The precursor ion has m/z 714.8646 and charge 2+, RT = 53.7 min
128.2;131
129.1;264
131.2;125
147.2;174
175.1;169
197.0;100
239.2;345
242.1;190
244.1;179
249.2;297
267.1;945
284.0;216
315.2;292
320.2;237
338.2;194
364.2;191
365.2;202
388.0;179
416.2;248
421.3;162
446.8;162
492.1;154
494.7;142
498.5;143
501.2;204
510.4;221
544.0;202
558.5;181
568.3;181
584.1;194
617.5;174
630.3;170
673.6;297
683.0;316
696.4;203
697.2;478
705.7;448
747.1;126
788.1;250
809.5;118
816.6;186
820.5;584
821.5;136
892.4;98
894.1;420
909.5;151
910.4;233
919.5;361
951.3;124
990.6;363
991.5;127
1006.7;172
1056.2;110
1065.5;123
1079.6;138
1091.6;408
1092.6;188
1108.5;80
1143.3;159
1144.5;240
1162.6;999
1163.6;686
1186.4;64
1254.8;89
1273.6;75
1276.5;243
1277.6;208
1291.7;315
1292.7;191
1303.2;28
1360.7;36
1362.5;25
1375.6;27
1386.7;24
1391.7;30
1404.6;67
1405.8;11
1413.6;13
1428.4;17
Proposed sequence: HEATAVFAADAVAR (secure, 99%)
Mods: none | Calculated mass: 1427.7157 Da | Mass error: -0.8 ppm | Matched intensity: 45% | Backbone bonds with an ion: 8 of 13 | Residues whose order the peaks leave open: F7-D10, A11-A13
Peak annotations: 175.1 (y1 +R), 416.2 (y4 +AVA), 820.5 (y8), 919.5 (y9 +V), 990.6 (y10 +A), 1091.6 (y11 +T), 1162.6 (y12 +A), 1291.7 (y13 +E), 267.1 (b2 +HE), 338.2 (b3 +A), 1273.6 (y13-18), 249.2 (b2-18), 320.2 (b3-18), 421.3 (b4-18), 239.2 (a2), 705.7 (p-18^2), 821.5 (y8 M+1), 991.5 (y10 M+1), 1092.6 (y11 M+1), 1163.6 (y12 M+1), 1292.7 (y13 M+1)

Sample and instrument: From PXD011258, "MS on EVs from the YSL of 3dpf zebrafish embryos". Species: Danio rerio. The sample: material: extracellular vesicles. Protease for the digest: trypsin. Setup: LTQ Orbitrap, HCD. MS2 resolution: low (0.5 m/z tolerance).